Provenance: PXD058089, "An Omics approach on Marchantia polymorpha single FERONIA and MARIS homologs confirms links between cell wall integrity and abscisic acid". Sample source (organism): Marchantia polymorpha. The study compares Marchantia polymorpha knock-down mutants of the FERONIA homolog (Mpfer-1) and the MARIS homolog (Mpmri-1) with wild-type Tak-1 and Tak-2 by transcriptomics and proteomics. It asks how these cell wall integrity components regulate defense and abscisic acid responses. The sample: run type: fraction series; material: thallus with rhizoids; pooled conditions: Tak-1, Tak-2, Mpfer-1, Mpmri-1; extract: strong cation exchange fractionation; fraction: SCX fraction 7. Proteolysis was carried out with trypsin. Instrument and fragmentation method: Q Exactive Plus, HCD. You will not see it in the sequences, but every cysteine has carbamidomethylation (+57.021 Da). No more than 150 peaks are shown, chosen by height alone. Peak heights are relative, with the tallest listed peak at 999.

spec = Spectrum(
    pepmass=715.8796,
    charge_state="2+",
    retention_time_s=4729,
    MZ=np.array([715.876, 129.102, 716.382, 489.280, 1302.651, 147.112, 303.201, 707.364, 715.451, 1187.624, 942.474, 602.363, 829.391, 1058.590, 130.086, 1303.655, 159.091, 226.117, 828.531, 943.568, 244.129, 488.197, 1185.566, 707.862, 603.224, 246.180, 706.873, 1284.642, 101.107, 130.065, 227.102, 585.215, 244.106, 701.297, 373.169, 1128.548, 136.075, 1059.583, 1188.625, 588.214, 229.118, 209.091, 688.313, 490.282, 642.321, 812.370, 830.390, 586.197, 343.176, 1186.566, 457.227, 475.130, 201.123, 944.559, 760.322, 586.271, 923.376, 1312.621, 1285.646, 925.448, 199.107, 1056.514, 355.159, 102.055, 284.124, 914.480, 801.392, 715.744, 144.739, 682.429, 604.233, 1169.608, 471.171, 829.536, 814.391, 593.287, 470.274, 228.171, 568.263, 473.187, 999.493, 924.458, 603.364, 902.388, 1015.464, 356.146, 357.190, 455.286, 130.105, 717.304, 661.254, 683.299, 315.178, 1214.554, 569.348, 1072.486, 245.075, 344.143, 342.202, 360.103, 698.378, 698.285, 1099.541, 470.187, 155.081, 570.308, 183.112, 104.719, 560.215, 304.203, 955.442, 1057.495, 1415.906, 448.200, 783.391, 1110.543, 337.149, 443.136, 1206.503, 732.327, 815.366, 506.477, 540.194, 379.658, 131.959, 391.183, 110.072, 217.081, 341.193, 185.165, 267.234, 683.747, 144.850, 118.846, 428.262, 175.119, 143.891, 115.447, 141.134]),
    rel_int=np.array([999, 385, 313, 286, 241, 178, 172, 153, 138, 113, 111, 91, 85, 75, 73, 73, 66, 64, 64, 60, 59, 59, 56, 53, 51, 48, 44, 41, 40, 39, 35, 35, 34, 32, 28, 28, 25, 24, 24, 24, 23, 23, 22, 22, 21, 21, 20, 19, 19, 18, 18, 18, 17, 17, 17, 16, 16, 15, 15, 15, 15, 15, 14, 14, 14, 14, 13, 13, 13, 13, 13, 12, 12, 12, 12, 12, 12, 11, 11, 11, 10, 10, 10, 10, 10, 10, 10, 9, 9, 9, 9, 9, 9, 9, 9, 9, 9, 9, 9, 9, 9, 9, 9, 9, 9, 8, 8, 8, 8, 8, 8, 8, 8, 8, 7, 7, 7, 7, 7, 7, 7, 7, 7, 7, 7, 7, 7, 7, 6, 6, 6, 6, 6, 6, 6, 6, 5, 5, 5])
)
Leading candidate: KDEDDILIWGVK
Probability: 0.99
Calculated monoisotopic mass: 1429.7453 Da
Error: -0.5 ppm
Bond coverage: 10 of 11
Residues whose order the peaks leave open: none
Labelled peaks: 147.112 y1 +K | 246.180 y2 +V | 303.201 y3 +G | 489.280 y4 +W | 602.363 y5 +I | 828.531 y7 +IL | 1058.590 y9 +DD | 1187.624 y10 +E | 1302.651 y11 +D | 244.129 b2 +KD | 373.169 b3 +E | 488.197 b4 +D | 603.224 b5 +D | 829.391 b7 +IL | 942.474 b8 +I | 1128.548 b9 +W | 1185.566 b10 +G | 593.287 b10^2 | 1284.642 b11 +V | 129.102 y1-H2O | 130.086 y1-NH3 | 228.171 y2-H2O | 1169.608 y10-H2O | 226.117 b2-H2O | 227.102 b2-NH3 | 355.159 b3-H2O | 356.146 b3-NH3 | 470.187 b4-H2O | 471.171 b4-NH3 | 585.215 b5-H2O | 586.197 b5-NH3 | 812.370 b7-NH3 | 924.458 b8-H2O | 925.448 b8-NH3 | 1110.543 b9-H2O | 101.107 a1 | 801.392 a7 | 914.480 a8 | 706.873 precursor-H2O^2 | 707.364 precursor-NH3^2 | 715.876 precursor^2 | 201.123 DI-CO internal | 217.081 DE-CO internal | 229.118 DI internal | 244.106 WG internal | 245.075 DE internal | 342.202 DIL internal | 343.176 WGV internal | 344.143 DDI internal | 357.190 IWG internal | 360.103 DED internal | 455.286 DILI internal | 457.227 DDIL internal | 470.274 LIWG internal | 473.187 EDDI internal | 475.130 DEDD internal | 102.055 immonium E | 159.091 immonium W | 130.105 y1-H2O 13C | 304.203 y3 13C | 490.282 y4 13C | 603.364 y5 13C | 707.862 precursor-NH3^2 13C | 716.382 precursor^2 13C | 829.536 y7 13C | 830.390 b7 13C | 1186.566 b10 13C | 1188.625 y10 13C | 1285.646 b11 13C | 1303.655 y11 13C